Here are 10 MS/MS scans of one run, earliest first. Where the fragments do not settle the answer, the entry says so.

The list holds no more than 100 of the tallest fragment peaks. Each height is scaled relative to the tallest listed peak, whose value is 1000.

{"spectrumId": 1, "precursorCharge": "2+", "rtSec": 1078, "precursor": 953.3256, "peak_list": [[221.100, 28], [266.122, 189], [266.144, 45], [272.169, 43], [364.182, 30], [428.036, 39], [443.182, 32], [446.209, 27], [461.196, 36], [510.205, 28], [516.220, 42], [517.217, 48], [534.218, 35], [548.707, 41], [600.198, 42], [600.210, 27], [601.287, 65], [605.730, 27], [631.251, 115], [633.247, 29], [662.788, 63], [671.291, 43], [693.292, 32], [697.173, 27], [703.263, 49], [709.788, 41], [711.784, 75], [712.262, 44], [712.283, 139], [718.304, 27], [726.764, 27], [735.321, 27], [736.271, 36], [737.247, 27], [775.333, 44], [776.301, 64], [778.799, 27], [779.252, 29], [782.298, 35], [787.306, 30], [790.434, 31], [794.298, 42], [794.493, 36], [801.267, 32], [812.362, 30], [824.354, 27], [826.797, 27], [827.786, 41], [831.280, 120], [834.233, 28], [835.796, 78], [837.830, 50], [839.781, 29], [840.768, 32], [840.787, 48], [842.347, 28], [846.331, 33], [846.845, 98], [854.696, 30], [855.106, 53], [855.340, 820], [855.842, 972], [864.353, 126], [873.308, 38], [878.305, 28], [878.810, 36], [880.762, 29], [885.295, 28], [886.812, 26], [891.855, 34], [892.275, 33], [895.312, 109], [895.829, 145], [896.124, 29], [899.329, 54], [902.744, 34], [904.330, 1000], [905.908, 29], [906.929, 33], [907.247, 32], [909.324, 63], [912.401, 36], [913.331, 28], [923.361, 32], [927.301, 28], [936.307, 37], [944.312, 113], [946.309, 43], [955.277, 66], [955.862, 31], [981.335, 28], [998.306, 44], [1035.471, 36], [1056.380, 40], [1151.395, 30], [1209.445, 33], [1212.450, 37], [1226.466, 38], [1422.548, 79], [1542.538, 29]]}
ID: HQYSDYDYHSS(ph)S(ph)EK
ID confidence: 45%
Other possibilities: HQYSDYDYHS(ph)SS(ph)EK (30%); HQYSDYDYHS(ph)S(ph)SEK (20%)
Localization is not certain.
Protein: Tight junction protein 2 (TJP2, Q9UDY2) | Species: Homo sapiens
Identified fragments (best match): {"y5": 697.173, "y6": 834.233, "b2": 266.122, "b4": 516.220, "b5": 631.251, "b6": 794.298, "b7": 909.324, "b9": 1209.445, "y6-H3PO4": 736.271, "y7-H3PO4": 899.329, "y12-H3PO4": 1542.538, "y13-H3PO4++": 835.796, "b6-H2O": 776.301, "b13-H3PO4++": 831.280, "prec-H3PO4++": 904.330, "prec-H2O++": 944.312}

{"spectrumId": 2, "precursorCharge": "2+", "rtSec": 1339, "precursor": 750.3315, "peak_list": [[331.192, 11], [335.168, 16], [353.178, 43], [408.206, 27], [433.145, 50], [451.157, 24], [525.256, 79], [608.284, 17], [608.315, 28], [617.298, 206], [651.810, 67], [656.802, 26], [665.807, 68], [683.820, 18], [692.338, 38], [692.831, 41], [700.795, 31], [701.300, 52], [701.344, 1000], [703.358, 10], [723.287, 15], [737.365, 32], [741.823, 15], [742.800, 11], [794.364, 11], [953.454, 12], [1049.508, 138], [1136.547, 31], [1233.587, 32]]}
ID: VS(ph)PSPSQESLSSSK
ID confidence: 99%
Other possibilities: none close
Precursor mass error: -4.5 ppm | Protein: WD repeat-containing protein 44 (WDR44, Q5JSH3) | Species: Homo sapiens
Identified fragments: {"y4": 408.206, "y6": 608.315, "y7": 737.365, "y10": 1049.508, "y10++": 525.256, "y11": 1136.547, "y12": 1233.587, "y12++": 617.298, "y13++": 700.795, "b4": 451.157, "y12-H2O++": 608.284, "y13-H3PO4++": 651.810, "b4-H3PO4": 353.178, "b4-H2O": 433.145, "b8-H3PO4": 794.364, "prec-H3PO4++": 701.344, "prec-NH3++": 741.823, "y13++ isotope": 701.300}

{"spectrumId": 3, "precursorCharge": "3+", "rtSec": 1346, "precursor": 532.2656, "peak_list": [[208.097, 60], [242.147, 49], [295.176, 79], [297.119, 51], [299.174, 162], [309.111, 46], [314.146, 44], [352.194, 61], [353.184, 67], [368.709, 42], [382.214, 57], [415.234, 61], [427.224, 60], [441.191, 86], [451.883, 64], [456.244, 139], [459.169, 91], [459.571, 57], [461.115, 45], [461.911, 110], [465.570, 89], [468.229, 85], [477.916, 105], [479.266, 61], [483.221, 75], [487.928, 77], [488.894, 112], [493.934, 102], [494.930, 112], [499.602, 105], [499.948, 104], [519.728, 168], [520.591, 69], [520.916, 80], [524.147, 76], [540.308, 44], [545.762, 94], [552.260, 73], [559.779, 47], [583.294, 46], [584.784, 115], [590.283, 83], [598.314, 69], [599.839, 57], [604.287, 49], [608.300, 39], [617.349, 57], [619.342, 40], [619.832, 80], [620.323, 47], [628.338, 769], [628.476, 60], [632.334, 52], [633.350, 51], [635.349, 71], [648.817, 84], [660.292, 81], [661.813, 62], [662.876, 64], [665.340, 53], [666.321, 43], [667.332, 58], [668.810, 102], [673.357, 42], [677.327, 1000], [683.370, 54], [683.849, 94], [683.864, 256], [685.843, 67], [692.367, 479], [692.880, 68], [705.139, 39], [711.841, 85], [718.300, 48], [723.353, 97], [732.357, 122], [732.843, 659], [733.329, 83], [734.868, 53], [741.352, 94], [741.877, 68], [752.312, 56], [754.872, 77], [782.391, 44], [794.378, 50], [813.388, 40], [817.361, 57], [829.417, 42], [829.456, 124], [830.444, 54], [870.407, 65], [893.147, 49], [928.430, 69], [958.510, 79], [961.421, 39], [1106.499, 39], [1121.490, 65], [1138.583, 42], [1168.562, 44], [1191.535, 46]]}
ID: LQGQLQGGSREIT(ph)K
ID confidence: 65%
Other possibilities: LQGQLQGGS(ph)REITK (30%)
Localization is not certain.
Protein: Conserved oligomeric Golgi complex subunit 5 (COG5, Q9UP83) | Species: Homo sapiens
Identified fragments (best match): {"y6": 813.388, "y7": 870.407, "y10": 1168.562, "y10++": 584.784, "y11++": 648.817, "y12++": 677.327, "y12+++": 451.883, "y13++": 741.352, "b2": 242.147, "b3": 299.174, "b4": 427.224, "b5": 540.308, "y8-H3PO4": 829.456, "y8-H3PO4++": 415.234, "y9-H3PO4++": 479.266, "y9-NH3++": 519.728, "y11-H3PO4++": 599.839, "y12-H3PO4++": 628.338, "y12-NH3++": 668.810, "y13-H3PO4++": 692.367, "y13-H2O++": 732.357, "y13-NH3++": 732.843, "prec-H3PO4+++": 499.602}

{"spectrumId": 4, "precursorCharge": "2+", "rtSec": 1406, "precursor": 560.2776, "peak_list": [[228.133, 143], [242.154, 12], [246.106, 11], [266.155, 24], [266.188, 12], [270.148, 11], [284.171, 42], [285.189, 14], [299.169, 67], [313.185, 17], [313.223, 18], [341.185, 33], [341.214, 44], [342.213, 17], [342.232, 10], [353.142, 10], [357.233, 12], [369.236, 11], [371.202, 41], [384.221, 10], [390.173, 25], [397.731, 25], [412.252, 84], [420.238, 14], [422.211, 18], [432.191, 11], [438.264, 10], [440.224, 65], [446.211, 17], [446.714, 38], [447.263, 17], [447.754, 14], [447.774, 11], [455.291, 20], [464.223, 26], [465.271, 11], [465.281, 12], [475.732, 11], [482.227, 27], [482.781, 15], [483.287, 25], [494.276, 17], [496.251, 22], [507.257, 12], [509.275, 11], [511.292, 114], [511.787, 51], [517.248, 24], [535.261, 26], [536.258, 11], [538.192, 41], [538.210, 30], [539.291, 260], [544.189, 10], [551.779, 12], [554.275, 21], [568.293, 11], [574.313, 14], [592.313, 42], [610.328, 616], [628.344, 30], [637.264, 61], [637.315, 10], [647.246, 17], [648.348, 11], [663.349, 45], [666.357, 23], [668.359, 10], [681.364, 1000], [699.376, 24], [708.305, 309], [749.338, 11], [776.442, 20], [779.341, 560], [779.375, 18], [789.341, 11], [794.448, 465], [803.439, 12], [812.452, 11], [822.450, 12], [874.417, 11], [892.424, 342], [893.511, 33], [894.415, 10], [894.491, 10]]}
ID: GAVLAAVS(ph)SHK
ID confidence: 95%
Other possibilities: GAVLAAVSS(ph)HK (5%)
Localization is not certain.
Precursor mass error: -7.0 ppm | Protein: Peripheral plasma membrane protein CASK (CASK, O14936) | Species: Homo sapiens
Identified fragments (best match): {"y2": 284.171, "y3": 371.202, "y4": 538.192, "y5": 637.264, "y6": 708.305, "y7": 779.341, "y7++": 390.173, "y8": 892.424, "y8++": 446.714, "y9++": 496.251, "b3": 228.133, "b4": 341.214, "b5": 412.252, "b6": 483.287, "y4-H3PO4": 440.224, "y5-H3PO4": 539.291, "y5-H3PO4++": 270.148, "y6-H3PO4": 610.328, "y7-H3PO4": 681.364, "y7-H3PO4++": 341.185, "y8-H3PO4": 794.448, "y8-H2O": 874.417, "y8-H3PO4++": 397.731, "y9-H3PO4": 893.511, "y9-H3PO4++": 447.263, "y10-H3PO4++": 482.781, "b6-H2O": 465.281, "a4": 313.223, "prec-H3PO4++": 511.292}

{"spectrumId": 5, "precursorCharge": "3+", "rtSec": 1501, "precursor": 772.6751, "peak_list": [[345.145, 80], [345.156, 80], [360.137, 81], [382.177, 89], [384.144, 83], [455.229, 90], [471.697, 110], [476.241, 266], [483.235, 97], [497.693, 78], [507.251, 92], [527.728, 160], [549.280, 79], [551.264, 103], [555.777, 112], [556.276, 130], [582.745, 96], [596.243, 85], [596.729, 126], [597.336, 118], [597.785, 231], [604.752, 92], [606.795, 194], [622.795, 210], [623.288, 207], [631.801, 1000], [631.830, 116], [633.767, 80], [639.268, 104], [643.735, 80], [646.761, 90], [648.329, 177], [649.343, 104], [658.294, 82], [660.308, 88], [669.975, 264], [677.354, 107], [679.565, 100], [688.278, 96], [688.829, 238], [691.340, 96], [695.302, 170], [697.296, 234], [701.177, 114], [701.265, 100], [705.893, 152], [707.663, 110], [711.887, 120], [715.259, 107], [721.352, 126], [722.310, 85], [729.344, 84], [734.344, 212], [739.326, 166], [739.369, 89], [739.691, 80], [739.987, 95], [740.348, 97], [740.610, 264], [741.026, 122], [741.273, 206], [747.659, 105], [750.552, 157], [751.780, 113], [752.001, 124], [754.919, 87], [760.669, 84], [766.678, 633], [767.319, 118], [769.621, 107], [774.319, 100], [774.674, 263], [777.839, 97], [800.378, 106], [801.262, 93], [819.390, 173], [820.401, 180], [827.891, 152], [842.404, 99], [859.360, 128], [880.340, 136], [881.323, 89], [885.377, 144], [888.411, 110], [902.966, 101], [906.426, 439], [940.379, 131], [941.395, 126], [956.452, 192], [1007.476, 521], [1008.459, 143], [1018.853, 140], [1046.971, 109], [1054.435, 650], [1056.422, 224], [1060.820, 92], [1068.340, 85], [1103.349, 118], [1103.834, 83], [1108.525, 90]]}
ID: KS(ph)TGQLNMNPGTTSGNTATAER
ID confidence: 70%
Other possibilities: KST(ph)GQLNMNPGTTSGNTATAER (30%)
Localization is not certain.
Protein: Protein furry homolog (FRY, Q5TBA9) | Species: Homo sapiens
Identified fragments (best match): {"y4": 476.241, "y6": 648.329, "y8": 819.390, "y9": 906.426, "y10": 1007.476, "y11": 1108.525, "y13++": 631.801, "y14++": 688.829, "b6": 695.302, "b8": 940.379, "b9": 1054.435, "b9++": 527.728, "b11++": 604.752, "b15++": 777.839, "b17++": 885.377, "y9-H2O": 888.411, "y13-H2O++": 622.795, "y13-NH3++": 623.288, "b6-H3PO4": 597.336, "b8-H3PO4": 842.404, "b9-H3PO4": 956.452, "b11-H3PO4++": 555.777, "b11-NH3++": 596.243, "b12-NH3++": 646.761, "b13-NH3++": 697.296, "prec-H2O+++": 766.678, "b11-H3PO4++ isotope": 556.276}

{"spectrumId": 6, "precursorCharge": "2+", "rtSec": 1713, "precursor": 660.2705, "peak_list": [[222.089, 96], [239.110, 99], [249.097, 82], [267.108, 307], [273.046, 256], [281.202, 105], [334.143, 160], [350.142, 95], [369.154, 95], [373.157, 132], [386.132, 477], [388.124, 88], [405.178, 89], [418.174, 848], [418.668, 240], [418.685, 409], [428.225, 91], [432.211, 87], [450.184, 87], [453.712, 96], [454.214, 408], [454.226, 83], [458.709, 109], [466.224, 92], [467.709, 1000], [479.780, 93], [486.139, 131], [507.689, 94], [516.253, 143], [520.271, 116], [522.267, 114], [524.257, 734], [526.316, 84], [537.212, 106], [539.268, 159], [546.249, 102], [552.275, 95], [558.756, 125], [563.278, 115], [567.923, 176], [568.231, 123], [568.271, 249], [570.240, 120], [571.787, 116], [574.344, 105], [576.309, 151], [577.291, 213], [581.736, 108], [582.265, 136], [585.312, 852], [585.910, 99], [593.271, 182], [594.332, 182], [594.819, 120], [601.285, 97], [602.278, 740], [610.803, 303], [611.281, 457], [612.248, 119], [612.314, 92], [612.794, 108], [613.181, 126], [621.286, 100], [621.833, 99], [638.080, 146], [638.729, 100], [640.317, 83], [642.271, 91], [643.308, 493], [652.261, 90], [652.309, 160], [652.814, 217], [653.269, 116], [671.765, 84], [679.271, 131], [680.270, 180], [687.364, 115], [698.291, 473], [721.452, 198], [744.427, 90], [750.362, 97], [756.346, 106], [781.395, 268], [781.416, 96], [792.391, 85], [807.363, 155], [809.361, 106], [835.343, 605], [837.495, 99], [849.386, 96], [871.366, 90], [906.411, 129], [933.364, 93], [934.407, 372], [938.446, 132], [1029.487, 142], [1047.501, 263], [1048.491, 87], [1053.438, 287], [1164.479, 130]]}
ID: HETWSGHVIS(ph)S
ID confidence: 50%
Other possibilities: HETWSGHVISS(ph) (45%)
Localization is not certain.
Protein: Calcium-regulated heat-stable protein 1 (CARHSP1, Q9Y2V2) | Species: Homo sapiens
Identified fragments (best match): {"y2": 273.046, "y3": 386.132, "y6": 679.271, "y9": 1053.438, "b2": 267.108, "b6": 698.291, "b7": 835.343, "b7++": 418.174, "b8": 934.407, "b8++": 467.709, "b9": 1047.501, "b9++": 524.257, "y10-H2O": 1164.479, "b2-H2O": 249.097, "b3-H2O": 350.142, "b6-H2O": 680.270, "b8-H2O++": 458.709, "b9-H2O": 1029.487, "b10-H3PO4++": 558.756, "a2": 239.110, "prec-H3PO4++": 611.281}

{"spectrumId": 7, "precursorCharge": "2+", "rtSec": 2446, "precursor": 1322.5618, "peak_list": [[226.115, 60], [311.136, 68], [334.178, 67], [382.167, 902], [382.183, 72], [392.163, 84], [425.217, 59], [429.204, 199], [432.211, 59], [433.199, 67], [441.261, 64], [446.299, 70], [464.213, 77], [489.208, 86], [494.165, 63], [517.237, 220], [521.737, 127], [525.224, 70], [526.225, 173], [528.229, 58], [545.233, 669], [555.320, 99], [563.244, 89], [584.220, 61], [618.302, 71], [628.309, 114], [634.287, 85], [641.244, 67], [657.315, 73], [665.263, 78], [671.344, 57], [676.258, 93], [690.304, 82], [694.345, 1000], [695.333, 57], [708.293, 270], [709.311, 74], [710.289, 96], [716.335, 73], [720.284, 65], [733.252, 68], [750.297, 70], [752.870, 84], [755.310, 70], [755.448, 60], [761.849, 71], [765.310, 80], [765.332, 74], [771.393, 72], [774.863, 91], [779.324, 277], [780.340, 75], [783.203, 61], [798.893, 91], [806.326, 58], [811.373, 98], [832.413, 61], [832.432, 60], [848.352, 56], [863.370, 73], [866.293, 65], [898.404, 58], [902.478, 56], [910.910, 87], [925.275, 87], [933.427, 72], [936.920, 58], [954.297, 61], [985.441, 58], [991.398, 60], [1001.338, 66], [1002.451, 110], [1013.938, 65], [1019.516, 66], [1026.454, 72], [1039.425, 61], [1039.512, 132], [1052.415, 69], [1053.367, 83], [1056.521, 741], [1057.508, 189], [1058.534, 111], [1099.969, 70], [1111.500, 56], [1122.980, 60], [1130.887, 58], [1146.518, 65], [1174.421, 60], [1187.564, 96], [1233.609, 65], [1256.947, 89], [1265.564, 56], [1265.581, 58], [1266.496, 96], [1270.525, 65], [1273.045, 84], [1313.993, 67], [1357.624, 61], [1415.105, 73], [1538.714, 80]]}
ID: (pyro)-QQAAYYAQTS(ph)PQGMPQHPPAPQGQ
ID confidence: 90%
Other possibilities: none close
Precursor mass error: -4.7 ppm | Protein: Far upstream element-binding protein 1 (FUBP1, Q96AE4) | Species: Homo sapiens
Identified fragments: {"y4": 429.204, "y7": 694.345, "y10": 1056.521, "y11": 1187.564, "b3": 311.136, "b4": 382.167, "b5": 545.233, "b6": 708.293, "b7": 779.324, "y10-NH3": 1039.512, "y15-H3PO4": 1538.714, "y20-H2O++": 1122.980, "b9-NH3": 991.398, "b20-NH3++": 1099.969, "a5": 517.237, "internal PQ": 226.115, "internal YAQT": 464.213, "internal YYAQ": 526.225}

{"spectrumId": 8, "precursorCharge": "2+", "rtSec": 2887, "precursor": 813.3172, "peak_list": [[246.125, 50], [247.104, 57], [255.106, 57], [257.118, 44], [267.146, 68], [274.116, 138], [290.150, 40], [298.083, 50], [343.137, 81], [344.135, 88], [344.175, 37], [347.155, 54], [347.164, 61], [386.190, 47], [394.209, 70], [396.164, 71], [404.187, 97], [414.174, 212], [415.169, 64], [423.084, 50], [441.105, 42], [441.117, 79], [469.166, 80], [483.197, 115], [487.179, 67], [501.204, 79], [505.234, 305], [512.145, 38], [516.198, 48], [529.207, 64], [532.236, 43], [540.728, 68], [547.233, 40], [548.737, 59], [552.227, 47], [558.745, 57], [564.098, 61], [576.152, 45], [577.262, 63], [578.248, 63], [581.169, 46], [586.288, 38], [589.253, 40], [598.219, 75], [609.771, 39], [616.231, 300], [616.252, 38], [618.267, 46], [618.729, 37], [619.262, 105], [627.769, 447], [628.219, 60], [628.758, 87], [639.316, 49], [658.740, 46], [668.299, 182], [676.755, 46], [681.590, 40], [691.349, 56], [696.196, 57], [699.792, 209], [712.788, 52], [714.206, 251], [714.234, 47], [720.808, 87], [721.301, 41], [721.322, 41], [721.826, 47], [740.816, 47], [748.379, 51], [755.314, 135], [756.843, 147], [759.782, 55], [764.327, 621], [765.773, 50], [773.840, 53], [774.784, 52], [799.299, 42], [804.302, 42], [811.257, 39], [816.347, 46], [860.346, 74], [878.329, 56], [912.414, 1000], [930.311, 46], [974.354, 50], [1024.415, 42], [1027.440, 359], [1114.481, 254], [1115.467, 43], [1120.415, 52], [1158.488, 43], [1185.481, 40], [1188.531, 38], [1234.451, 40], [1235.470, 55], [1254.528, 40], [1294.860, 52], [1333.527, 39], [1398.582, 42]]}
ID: SWS(ph)ASDPFYTNDR
ID confidence: 99%
Other possibilities: none close
Precursor mass error: +0.2 ppm | Protein: Phospholipid-transporting ATPase IF (ATP11B, Q9Y2G3) | Species: Homo sapiens
Identified fragments: {"y3": 404.187, "y4": 505.234, "y5": 668.299, "y7": 912.414, "y8": 1027.440, "y9": 1114.481, "y11++": 676.755, "b2": 274.116, "b3": 441.117, "b4": 512.145, "b6": 714.206, "b7": 811.257, "y9-H2O++": 548.737, "y11-H3PO4": 1254.528, "y11-H3PO4++": 627.769, "y12-H3PO4++": 720.808, "b3-H3PO4": 343.137, "b4-H3PO4": 414.174, "b5-H3PO4": 501.204, "b5-H2O": 581.169, "b6-H3PO4": 616.231, "b6-H2O": 696.196, "b8-H3PO4": 860.346, "a2": 246.125, "prec-H3PO4++": 764.327, "prec-H2O++": 804.302}

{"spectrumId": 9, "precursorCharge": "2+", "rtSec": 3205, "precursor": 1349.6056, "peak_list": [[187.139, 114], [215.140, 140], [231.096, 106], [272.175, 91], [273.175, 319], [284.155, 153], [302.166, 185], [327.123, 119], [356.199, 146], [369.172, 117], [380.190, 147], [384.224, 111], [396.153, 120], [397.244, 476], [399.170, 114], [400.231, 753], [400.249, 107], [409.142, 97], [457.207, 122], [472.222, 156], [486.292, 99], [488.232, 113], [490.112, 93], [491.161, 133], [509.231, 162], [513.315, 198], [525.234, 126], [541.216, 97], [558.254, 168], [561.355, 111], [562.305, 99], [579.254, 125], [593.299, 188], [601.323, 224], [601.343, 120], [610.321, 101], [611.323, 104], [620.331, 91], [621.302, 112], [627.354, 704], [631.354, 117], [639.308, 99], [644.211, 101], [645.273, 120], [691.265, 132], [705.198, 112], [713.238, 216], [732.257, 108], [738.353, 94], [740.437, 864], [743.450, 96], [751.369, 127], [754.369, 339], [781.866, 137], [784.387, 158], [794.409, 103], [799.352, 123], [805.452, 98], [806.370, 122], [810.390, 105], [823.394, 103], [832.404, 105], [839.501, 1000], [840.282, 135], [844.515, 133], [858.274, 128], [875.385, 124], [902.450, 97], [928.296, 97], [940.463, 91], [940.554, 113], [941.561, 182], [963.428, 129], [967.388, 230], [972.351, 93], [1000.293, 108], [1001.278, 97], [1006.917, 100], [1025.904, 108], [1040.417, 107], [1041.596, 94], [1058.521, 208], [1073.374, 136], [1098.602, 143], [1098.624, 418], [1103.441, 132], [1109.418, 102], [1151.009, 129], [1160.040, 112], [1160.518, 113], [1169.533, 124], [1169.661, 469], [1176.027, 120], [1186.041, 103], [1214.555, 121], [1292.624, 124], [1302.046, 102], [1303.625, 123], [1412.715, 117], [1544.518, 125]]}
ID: TISIADGNSSDS(ph)DADAGTTVLNLQPR
ID confidence: 40%
Other possibilities: TISIADGNSS(ph)DSDADAGTTVLNLQPR (35%); TISIADGNS(ph)SDSDADAGTTVLNLQPR (20%)
Localization is not certain.
Protein: Sodium/hydrogen exchanger 2 (SLC9A2, Q9UBY0) | Species: Homo sapiens
Identified fragments (best match): {"y2": 272.175, "y3": 400.231, "y4": 513.315, "y5": 627.354, "y6": 740.437, "y7": 839.501, "y8": 940.554, "y9": 1041.596, "y10": 1098.624, "y11": 1169.661, "b2": 215.140, "b3": 302.166, "b5": 486.292, "b6": 601.323, "y5-NH3": 610.321, "y15-H2O++": 810.390, "b3-H2O": 284.155, "b4-H2O": 397.244, "b8-H2O": 754.369}

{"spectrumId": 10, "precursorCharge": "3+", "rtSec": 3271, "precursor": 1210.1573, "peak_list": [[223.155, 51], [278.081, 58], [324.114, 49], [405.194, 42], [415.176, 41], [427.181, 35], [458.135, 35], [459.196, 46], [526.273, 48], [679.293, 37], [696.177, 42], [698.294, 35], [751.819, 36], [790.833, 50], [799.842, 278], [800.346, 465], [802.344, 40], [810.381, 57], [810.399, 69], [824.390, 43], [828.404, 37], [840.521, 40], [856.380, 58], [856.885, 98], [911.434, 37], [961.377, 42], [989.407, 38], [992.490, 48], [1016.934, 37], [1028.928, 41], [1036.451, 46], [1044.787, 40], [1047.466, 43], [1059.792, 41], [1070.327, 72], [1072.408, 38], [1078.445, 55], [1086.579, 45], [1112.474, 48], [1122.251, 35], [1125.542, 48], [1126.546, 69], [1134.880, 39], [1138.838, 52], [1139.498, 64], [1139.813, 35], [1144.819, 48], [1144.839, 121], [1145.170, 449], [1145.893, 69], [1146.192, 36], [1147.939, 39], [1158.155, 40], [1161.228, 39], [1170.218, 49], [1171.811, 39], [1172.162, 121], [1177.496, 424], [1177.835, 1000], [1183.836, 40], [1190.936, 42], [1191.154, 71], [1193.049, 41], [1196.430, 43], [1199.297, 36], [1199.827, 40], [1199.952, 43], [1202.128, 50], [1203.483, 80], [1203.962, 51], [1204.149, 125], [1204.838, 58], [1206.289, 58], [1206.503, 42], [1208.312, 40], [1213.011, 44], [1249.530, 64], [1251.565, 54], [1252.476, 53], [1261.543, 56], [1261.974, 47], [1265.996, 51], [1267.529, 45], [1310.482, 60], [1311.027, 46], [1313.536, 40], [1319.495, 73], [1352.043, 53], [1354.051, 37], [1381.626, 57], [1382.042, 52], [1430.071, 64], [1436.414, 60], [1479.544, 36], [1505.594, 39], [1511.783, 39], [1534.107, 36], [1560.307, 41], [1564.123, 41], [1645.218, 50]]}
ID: SLEETLHTVDLS(ph)S(ph)DDDLPHDEEALEDSAEEK
ID confidence: 75%
Other possibilities: S(ph)LEETLHTVDLS(ph)SDDDLPHDEEALEDSAEEK (5%); S(ph)LEETLHTVDLSS(ph)DDDLPHDEEALEDSAEEK (5%)
Localization is not certain.
Protein: Caveolae-associated protein 2 (CAVIN2, O95810) | Species: Homo sapiens
Identified fragments (best match): {"y3": 405.194, "y11": 1249.530, "y14++": 799.842, "y15++": 856.380, "y18++": 1028.928, "y21++": 1252.476, "b7": 810.399, "b8": 911.434, "b10": 1125.542, "b22++": 1319.495, "y14-H2O++": 790.833, "y21-H3PO4++": 1203.483, "b9-H2O": 992.490, "b22-H2O++": 1310.482, "prec-H3PO4+++": 1177.496, "prec-H2O+++": 1204.149, "y14++ isotope": 800.346, "y15++ isotope": 856.885, "prec-H3PO4+++ isotope": 1177.835}

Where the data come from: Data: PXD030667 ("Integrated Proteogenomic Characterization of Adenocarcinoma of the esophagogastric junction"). The sample material stems from Homo sapiens. Proteogenomic study of adenocarcinoma of the esophagogastric junction (AEG), profiling the proteome and phosphoproteome of tumor tissues and paired normal adjacent tissues from 103 untreated patients. Tumor versus normal differences and proteomic subtypes of tumors were examined. Protein cleavage by trypsin. MS instrument: autoflex.